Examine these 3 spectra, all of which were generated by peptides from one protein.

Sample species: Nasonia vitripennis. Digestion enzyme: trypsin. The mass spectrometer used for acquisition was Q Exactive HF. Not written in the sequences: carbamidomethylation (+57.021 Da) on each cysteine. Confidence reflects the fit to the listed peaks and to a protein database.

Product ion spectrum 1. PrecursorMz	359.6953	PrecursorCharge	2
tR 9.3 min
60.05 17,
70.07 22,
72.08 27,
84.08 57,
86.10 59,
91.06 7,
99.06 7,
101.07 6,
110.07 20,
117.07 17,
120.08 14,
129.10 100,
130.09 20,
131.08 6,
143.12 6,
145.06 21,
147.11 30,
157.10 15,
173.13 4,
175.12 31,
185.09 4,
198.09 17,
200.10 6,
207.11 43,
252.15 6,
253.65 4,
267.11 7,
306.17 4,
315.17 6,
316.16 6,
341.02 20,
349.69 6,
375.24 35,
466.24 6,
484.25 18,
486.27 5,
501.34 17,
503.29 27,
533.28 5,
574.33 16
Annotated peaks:
| m/z | ion |
|---|---|
| 175.12 | y1+ |
| 375.24 | y3+ |
| 503.29 | y4+ |
| 252.15 | y4++ |
| 574.33 | y5+ |
| 145.06 | b2+ |
| 486.27 | y4-NH3+ |
| 198.09 | b3-H2O+ |
| 117.07 | a2+ |
| 60.05 | immonium S |
| 86.10 | immonium L/I |
| 101.07 | immonium Q |
Leading candidate: GSAQSLR (confidence 0.95)

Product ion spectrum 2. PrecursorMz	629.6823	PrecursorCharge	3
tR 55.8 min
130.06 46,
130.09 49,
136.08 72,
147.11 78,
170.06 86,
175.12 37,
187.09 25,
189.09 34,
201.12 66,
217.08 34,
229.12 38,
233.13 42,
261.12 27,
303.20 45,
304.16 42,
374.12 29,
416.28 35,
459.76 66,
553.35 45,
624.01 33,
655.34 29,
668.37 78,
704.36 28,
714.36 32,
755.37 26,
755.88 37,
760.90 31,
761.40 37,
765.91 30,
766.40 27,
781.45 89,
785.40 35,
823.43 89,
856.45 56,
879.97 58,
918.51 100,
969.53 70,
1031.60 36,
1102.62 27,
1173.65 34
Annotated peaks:
| m/z | ion |
|---|---|
| 147.11 | y1+ |
| 303.20 | y3+ |
| 416.28 | y4+ |
| 553.35 | y5+ |
| 668.37 | y6+ |
| 781.45 | y7+ |
| 918.51 | y8+ |
| 459.76 | y8++ |
| 1031.60 | y9+ |
| 1102.62 | y10+ |
| 1173.65 | y11+ |
| 765.91 | y14++ |
| 823.43 | y15++ |
| 879.97 | y16++ |
| 714.36 | b6+ |
| 785.40 | b7+ |
| 856.45 | b8+ |
| 969.53 | b9+ |
| 130.09 | y1-NH3+ |
| 624.01 | parent-NH3+++ |
| 201.12 | internal-LD-CO |
| 229.12 | internal-LD |
| 374.12 | internal-DEE |
Leading candidate: KLDEEVAALHLDHLGVK (confidence 0.99)

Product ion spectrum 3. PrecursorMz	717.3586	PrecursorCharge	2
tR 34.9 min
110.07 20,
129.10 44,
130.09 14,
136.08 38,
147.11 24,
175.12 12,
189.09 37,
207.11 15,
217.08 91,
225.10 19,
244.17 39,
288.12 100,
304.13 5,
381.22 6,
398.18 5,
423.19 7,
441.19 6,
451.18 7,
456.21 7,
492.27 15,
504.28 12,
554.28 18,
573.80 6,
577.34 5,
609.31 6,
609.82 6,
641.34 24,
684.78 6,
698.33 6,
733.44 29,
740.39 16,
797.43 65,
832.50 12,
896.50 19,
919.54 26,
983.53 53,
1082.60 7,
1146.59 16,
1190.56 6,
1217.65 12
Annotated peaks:
| m/z | ion |
|---|---|
| 147.11 | y1+ |
| 244.17 | y2+ |
| 504.28 | y4+ |
| 641.34 | y5+ |
| 797.43 | y7+ |
| 896.50 | y8+ |
| 983.53 | y9+ |
| 492.27 | y9++ |
| 1146.59 | y10+ |
| 573.80 | y10++ |
| 609.31 | y11++ |
| 217.08 | b2+ |
| 288.12 | b3+ |
| 451.18 | b4+ |
| 129.10 | y1-H2O+ |
| 130.09 | y1-NH3+ |
| 577.34 | y5-CH4SO+ |
| 733.44 | y7-CH4SO+ |
| 832.50 | y8-CH4SO+ |
| 919.54 | y9-CH4SO+ |
| 1082.60 | y10-CH4SO+ |
| 189.09 | a2+ |
| 423.19 | a4+ |
| 398.18 | internal-HM(+15.99)L |
| 441.19 | internal-GVHM(+15.99) |
| 110.07 | immonium H |
| 136.08 | immonium Y |
Leading candidate: SEAYSVGVHM(+15.99)LPK (confidence 0.99)

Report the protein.
Adenosylhomocysteinase (A0A7M6UV94).

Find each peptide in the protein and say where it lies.
GSAQSLR (228-234), SEAYSVGVHMLPK (377-389), KLDEEVAALHLDHLGVK (390-406).

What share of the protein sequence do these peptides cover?
The covered part amounts to 37 of 433 residues (9%).